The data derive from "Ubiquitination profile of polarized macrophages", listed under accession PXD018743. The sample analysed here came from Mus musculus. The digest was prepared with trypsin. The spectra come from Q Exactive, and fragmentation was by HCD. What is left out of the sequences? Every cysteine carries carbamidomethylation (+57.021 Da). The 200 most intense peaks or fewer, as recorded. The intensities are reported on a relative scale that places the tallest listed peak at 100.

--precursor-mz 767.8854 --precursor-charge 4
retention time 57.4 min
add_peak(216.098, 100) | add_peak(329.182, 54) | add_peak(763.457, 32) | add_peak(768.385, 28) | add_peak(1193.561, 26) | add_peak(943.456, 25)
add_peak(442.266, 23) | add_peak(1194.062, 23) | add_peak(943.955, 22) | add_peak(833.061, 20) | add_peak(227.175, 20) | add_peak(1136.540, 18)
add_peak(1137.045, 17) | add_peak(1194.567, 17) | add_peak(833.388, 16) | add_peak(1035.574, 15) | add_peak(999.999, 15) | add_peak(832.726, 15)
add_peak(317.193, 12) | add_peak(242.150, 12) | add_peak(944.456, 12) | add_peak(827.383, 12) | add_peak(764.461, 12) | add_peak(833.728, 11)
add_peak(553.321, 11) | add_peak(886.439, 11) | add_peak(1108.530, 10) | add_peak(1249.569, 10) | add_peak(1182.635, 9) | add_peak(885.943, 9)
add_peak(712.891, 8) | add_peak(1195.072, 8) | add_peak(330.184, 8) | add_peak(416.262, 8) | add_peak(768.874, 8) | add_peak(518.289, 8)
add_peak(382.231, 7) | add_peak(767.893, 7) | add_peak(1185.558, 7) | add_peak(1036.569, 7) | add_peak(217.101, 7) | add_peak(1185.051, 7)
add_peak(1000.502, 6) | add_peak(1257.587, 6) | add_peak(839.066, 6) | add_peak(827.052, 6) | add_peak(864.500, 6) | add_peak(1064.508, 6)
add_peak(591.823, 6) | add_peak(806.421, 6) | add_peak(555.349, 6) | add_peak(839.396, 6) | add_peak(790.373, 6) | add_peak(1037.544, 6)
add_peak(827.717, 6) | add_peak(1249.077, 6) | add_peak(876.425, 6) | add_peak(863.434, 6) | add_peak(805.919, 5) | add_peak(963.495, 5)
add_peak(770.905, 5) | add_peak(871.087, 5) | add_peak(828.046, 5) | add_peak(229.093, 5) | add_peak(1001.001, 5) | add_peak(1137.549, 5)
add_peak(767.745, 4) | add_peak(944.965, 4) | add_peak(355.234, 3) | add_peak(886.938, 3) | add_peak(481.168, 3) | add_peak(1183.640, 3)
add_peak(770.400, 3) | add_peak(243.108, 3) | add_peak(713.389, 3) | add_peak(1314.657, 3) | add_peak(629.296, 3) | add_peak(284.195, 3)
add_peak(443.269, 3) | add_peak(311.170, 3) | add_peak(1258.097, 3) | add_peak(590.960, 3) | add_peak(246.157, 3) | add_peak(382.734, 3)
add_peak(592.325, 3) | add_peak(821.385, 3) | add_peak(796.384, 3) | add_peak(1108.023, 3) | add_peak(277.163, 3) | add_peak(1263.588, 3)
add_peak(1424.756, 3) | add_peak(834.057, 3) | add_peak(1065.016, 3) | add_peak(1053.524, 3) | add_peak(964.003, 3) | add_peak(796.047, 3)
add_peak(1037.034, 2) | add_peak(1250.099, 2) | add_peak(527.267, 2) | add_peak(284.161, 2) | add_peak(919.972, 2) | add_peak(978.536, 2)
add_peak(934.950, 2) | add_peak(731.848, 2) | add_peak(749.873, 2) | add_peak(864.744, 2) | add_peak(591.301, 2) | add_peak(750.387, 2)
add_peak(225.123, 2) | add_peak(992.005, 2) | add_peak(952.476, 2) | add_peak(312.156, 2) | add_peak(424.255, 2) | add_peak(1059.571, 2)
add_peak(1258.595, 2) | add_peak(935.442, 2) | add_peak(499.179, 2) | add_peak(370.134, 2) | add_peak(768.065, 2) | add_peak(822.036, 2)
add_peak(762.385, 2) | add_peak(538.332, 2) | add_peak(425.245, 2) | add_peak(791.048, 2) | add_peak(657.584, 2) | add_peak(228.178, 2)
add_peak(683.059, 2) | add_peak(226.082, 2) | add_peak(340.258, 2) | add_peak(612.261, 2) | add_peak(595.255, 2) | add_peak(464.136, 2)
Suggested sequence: SQILIQNGSEIDCADK[GG]FGNTPLHVAAR
Chance of being right: 0.99
Calculated mass: 3067.5145 Da | Explained intensity: 73% | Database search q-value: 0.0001 | Taxon: Mus musculus | Residues whose order the peaks leave open: S1-Q2, P21-L22, A26-R27
Fragment matches:
- b2, 216.098
- b3, 329.182
- y7, 763.457
- y21++, 1193.561
- y16++, 943.456
- b4, 442.266
- y21++ M+1, 1194.062
- y16++ M+1, 943.955
- internal-IL, 227.175
- y20++, 1136.540
- y20++ M+1, 1137.045
- y21++ M+2, 1194.567
- y10, 1035.574
- y17++, 999.999
- y3, 317.193
- internal-QI, 242.150
- y16++ M+2, 944.456
- y7 M+1, 764.461
- y5, 553.321
- y15++ M+1, 886.439
- y22-NH3++ M+1, 1249.569
- y11, 1182.635
- y15++, 885.943
- y12++, 712.891
- y21++ M+3, 1195.072
- b3 M+1, 330.184
- y4, 416.262
- y10++, 518.289
- y7++, 382.231
- y21-NH3++ M+1, 1185.558
- y10 M+1, 1036.569
- b2 M+1, 217.101
- y21-NH3++, 1185.051
- y17++ M+1, 1000.502
- y22++, 1257.587
- y8, 864.500
- y18++, 1064.508
- y11++, 591.823
- y14++ M+1, 806.421
- b5, 555.349
- y22-NH3++, 1249.077
- y23+++, 876.425
- y14++, 805.919
- y13++ M+1, 770.905
- y17++ M+2, 1001.001
- y20++ M+2, 1137.549
- y16++ M+3, 944.965
- internal-QIL, 355.234
- y15++ M+2, 886.938
- y11 M+1, 1183.640
- y13++, 770.400
- internal-QN, 243.108
- y12++ M+1, 713.389
- y16+++, 629.296
- b4 M+1, 443.269
- b3-H2O, 311.170
- y22++ M+1, 1258.097
- y15+++, 590.960
- y2, 246.157
- y7++ M+1, 382.734
- y11++ M+1, 592.325
- y21+++ M+1, 796.384
- y19++, 1108.023
- y5++, 277.163
- y12, 1424.756
- y18++ M+1, 1065.016
- b10-NH3, 1053.524
- y21+++, 796.047
- b22-NH3++, 1250.099
- y9, 978.536
- b16-H2O++, 934.950
- b3-NH3, 312.156
- b4-H2O, 424.255
- y22++ M+2, 1258.595
- b5-NH3, 538.332
- b4-NH3, 425.245
- internal-IL M+1, 228.178
- internal-ILI, 340.258